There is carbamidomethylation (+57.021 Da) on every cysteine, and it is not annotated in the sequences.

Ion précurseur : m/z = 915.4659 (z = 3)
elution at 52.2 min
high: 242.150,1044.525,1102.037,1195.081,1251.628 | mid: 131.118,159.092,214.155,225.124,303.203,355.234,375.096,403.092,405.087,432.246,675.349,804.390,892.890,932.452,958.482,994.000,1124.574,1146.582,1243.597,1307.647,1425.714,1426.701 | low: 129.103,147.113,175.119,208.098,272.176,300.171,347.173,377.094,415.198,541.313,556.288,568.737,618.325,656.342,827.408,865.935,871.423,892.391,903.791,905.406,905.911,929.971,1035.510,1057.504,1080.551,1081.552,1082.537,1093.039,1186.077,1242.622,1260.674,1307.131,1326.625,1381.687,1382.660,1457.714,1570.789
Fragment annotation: 242.15 -> b2 +LQ, 355.23 -> b3 +I, 541.31 -> b4 +W, 656.34 -> b5 +D, 1243.60 -> y21-NH3²⁺, 1307.13 -> y22-H2O²⁺, 1307.65 -> y22-NH3²⁺, 225.12 -> b2-NH3, 214.16 -> a2, 415.20 -> internal IWD, 159.09 -> immonium W
ID: LQIWDTAGQERFRAVTRSYYRGA
ID confidence: 60%
Measured neutral mass: 2743.376 Da

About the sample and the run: Sample source (organism): Homo sapiens. Fragmentation was done with HCD.